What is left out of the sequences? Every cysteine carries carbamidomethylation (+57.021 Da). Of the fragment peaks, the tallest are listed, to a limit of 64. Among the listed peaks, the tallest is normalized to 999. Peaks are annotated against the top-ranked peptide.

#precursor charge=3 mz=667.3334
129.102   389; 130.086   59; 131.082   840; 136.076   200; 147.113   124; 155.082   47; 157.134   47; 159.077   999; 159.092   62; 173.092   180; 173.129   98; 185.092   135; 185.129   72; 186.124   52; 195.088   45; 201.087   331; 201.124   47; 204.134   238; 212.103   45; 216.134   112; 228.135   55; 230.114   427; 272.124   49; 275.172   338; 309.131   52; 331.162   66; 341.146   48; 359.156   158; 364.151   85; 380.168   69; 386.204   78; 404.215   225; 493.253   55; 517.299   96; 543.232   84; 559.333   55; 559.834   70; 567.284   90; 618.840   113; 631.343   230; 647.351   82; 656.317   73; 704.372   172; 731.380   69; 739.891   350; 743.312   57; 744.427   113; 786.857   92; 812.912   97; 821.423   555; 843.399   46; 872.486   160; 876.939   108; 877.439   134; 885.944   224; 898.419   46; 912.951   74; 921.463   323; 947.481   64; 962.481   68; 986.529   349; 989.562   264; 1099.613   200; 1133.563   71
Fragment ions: 159.077 [b2+] | 131.082 [a2+] | 821.423 [y16++] | 230.114 [b3+] | 129.102 [y1-H2O+] | 739.891 [y15++] | 986.529 [y10+] | 275.172 [y3+] | 201.087 [internal AE] | 921.463 [y18++] | 204.134 [y2+] | 631.343 [y6+] | 404.215 [y4+] | 885.944 [y17++] | 136.076 [imm. Y] | 1099.613 [y11+] | 173.092 [internal AE-CO] | 704.372 [y14++] | 872.486 [y9+] | 359.156 [b4+] | 877.439 [y17-NH3++] | 147.113 [y1+] | 744.427 [y7+] | 618.840 [y12++] | 876.939 [y17-H2O++] | 812.912 [y16-NH3++] | 517.299 [y5+] | 364.151 [internal AEY] | 647.351 [y13++] | 386.204 [y4-H2O+] | 912.951 [y18-NH3++] | 185.129 [internal AI] | 380.168 [internal ANGH] | 731.380 [y15-NH3++] | 331.162 [a4+] | 130.086 [y1-NH3+] | 228.135 [internal IN] | 186.124 [y2-H2O+] | 309.131 [internal NGH] | 272.124 [internal AAE] | 341.146 [b4-H2O+] | 157.134 [internal AI-CO] | 212.103 [b3-H2O+] | 195.088 [internal GH]
Top candidate: SAAEYANGHINGAINIEAGK 99%
Chemical formula: C85H134N26O30; Monoisotopic mass: 1998.9759 Da; Explained intensity: 84%; Bond coverage: 17 of 19; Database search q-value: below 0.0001; Measured neutral mass: 1998.978 Da

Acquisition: The study covers Sulfurospirillum multivorans and Sulfurospirillum cavolei NBRC 109482. Conditions of this sample: material: cells; extract: crude extract, short SDS gel cleanup. Enzymatic digestion was performed using trypsin. Spectra were recorded on Orbitrap Fusion using HCD fragmentation.